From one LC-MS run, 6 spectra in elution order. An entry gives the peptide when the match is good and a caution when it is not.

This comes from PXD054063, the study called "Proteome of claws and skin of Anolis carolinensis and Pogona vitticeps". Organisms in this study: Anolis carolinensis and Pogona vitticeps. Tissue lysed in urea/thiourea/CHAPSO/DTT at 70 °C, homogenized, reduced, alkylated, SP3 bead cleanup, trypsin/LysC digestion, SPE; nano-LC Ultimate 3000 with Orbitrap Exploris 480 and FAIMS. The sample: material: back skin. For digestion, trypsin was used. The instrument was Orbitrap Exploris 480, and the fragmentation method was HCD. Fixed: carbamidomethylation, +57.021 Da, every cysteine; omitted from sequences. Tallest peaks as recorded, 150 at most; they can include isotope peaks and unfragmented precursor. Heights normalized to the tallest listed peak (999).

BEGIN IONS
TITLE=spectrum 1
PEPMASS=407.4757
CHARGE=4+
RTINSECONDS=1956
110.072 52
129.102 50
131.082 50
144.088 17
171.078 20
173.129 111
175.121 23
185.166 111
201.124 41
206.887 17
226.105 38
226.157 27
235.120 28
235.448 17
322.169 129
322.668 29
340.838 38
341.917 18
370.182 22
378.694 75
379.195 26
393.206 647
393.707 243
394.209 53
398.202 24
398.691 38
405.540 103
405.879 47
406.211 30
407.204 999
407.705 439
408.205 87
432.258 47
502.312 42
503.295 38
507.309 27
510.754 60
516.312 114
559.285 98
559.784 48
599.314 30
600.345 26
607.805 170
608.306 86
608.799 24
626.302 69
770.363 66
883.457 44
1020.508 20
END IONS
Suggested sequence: LVTVPPHLGHGESGAR
Assignment confidence: moderate, 80%
Alternative assignments: none of these [very low, 20%]
What each peak is: 110.072 -> Imm-H; 175.121 -> y1; 185.166 -> a2; 340.838 -> y10+++; 405.540 -> y12+++; 510.754 -> y10++; 559.285 -> y11++; 559.784 -> y11++ 13C; 599.314 -> internal PHLGHG; 607.805 -> y12++; 608.306 -> y12++ 13C; 770.363 -> y8; 883.457 -> y9; 1020.508 -> y10

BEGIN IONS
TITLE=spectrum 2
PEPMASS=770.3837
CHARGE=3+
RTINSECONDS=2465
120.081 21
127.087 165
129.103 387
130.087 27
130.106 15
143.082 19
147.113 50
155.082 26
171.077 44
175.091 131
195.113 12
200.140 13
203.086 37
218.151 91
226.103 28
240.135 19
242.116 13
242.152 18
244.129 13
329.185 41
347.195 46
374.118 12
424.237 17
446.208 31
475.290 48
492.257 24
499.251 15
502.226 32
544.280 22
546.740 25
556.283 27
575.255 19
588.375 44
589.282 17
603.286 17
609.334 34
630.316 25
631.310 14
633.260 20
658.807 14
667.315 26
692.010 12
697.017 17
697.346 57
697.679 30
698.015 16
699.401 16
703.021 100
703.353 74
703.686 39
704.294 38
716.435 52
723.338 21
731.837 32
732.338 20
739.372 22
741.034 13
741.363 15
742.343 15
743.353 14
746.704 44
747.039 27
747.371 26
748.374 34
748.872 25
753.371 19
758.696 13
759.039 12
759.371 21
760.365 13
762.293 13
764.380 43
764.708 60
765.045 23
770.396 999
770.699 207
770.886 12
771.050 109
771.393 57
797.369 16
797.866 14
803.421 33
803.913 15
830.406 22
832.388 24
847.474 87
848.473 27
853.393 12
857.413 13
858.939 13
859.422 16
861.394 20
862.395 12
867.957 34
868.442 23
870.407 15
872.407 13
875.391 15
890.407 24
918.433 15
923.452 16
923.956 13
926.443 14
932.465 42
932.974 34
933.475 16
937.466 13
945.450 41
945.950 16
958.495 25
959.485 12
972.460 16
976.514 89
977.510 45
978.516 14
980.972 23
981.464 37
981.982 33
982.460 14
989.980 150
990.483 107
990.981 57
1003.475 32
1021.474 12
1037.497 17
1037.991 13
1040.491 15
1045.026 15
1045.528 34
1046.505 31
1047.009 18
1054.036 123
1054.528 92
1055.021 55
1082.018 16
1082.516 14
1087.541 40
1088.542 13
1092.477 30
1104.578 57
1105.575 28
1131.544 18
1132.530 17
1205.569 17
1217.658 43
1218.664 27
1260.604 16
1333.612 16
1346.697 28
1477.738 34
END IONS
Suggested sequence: no confident match

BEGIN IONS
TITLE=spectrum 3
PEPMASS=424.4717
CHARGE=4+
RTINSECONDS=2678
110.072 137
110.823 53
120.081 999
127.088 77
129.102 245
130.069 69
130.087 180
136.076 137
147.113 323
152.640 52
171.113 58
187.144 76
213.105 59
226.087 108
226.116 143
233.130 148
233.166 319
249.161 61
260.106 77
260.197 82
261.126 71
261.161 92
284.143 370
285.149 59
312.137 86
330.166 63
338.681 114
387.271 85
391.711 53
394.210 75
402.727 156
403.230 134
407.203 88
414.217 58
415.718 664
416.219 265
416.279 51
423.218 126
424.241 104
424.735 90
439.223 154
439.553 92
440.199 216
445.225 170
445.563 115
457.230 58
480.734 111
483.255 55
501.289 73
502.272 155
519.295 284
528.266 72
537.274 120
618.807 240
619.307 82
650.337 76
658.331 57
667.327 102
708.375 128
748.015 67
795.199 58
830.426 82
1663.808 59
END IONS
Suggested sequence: FLTPYLDHSSKMQK
Assignment confidence: very high, 98%
Alternative assignments: none in contention
Precursor error: +4.7 ppm; Intensity explained: 45%
What each peak is: 110.072 -> Imm-H; 120.081 -> Imm-F; 129.102 -> y1-H2O; 130.087 -> y1-NH3; 136.076 -> Imm-Y; 147.113 -> y1; 233.130 -> internal PY-CO; 233.166 -> a2; 260.106 -> internal MQ; 261.126 -> internal PY; 261.161 -> b2; 414.217 -> y7-H2O++; 445.225 -> y11+++; 445.563 -> y11+++ 13C; 480.734 -> y8++; 528.266 -> y9-H2O++; 537.274 -> y9++; 618.807 -> y10++; 619.307 -> y10++ 13C; 658.331 -> y11-H2O++; 667.327 -> y11++; 708.375 -> y6

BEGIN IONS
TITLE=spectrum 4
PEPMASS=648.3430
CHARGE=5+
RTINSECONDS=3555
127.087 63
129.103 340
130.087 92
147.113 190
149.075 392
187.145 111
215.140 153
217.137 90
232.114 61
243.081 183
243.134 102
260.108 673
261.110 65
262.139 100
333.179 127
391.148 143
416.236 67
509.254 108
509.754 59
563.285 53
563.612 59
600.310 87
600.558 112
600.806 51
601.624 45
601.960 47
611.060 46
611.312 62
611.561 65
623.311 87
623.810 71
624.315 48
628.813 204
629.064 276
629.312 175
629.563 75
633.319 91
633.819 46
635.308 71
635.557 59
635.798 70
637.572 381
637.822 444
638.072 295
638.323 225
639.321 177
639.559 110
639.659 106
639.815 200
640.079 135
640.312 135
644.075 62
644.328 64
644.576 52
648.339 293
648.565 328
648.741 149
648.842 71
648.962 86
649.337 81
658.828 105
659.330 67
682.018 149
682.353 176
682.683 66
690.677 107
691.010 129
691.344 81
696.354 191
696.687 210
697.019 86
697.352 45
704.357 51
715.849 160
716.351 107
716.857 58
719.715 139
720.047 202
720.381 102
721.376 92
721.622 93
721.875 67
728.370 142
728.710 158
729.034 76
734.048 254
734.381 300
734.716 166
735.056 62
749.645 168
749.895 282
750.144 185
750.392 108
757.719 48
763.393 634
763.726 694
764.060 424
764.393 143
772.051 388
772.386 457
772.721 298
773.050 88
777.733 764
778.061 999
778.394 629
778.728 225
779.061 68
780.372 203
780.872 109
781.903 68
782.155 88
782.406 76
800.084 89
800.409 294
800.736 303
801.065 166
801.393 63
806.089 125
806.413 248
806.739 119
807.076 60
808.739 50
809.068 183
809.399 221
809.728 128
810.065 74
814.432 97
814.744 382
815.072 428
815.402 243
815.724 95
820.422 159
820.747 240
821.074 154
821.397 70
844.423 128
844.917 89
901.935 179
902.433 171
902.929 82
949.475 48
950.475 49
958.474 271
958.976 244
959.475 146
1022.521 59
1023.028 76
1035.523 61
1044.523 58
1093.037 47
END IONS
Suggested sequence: no reliable match

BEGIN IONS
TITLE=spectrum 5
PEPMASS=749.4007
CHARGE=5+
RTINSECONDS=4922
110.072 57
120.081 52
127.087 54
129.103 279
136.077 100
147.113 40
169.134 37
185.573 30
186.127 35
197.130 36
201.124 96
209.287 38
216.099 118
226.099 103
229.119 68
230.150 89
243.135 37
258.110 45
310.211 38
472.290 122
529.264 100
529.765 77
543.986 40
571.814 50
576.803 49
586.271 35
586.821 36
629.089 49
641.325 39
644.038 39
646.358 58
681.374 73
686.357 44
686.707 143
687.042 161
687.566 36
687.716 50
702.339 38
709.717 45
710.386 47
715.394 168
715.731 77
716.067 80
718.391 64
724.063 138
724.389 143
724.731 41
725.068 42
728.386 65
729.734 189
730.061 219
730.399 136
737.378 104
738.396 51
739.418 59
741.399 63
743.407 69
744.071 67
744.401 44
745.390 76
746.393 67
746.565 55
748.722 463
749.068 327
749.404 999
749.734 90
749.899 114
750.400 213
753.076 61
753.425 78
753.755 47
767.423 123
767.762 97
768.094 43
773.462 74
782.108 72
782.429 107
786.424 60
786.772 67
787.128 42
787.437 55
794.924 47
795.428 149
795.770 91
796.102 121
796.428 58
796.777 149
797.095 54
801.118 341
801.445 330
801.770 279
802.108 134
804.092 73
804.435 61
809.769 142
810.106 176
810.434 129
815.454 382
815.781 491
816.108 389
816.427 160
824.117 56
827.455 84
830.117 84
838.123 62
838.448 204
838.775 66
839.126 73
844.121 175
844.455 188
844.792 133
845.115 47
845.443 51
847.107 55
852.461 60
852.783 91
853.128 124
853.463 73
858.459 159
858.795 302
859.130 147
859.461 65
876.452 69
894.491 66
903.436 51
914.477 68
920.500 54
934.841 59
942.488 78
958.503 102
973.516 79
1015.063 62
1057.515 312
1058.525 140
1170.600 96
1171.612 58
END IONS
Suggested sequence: no confident match

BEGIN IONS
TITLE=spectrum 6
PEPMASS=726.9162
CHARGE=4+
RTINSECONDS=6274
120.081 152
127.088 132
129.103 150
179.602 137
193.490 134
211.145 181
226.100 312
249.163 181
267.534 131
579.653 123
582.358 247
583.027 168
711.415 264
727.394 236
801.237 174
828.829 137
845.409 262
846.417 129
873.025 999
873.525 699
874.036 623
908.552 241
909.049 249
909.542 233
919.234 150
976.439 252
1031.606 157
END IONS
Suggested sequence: IYEDPQVMLAPLINIALKLSQLHER
Assignment confidence: low, 60%
Alternative assignments: none of these [low, 40%]
What each peak is: 211.145 -> internal PL; 249.163 -> a2; 582.358 -> y15+++; 711.415 -> y12++; 845.409 -> b7; 846.417 -> b7 13C; 873.025 -> y15++; 873.525 -> y15++ 13C; 908.552 -> y16++; 909.049 -> y16++ 13C; 976.439 -> b8